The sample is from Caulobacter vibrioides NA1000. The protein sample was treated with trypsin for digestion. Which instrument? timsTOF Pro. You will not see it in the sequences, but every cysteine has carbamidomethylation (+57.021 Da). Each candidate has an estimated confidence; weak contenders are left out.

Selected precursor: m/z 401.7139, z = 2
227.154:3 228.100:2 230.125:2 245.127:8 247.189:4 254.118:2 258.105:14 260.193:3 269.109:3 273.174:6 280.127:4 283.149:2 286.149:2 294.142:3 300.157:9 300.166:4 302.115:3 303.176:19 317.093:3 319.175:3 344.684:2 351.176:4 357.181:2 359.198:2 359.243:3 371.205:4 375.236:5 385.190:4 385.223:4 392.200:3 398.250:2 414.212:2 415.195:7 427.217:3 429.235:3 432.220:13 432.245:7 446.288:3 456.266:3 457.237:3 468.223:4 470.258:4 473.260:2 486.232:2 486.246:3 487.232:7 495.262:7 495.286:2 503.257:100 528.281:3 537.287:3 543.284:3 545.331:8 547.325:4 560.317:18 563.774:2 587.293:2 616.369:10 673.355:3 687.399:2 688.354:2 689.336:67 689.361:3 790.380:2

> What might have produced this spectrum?
LWAEGAR (0.98)

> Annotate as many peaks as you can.
258.105 [internal AEG] | 286.149 [y3-NH3] | 300.166 [b2] | 303.176 [y3] | 371.205 [b3] | 414.212 [y4-H2O] | 415.195 [y4-NH3] | 432.220 [y4] | 486.232 [y5-NH3] | 503.257 [y5] | 689.336 [y6]

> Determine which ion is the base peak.
m/z 503.257: y5, the last 5 residues (AEGAR), charge 1+.

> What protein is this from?
Alanine racemase (alr, Q9A7Q9), residues 52 to 58.

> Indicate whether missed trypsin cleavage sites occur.
No.

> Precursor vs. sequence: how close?
The calculated m/z is 401.7139, so the error is -0.1 ppm.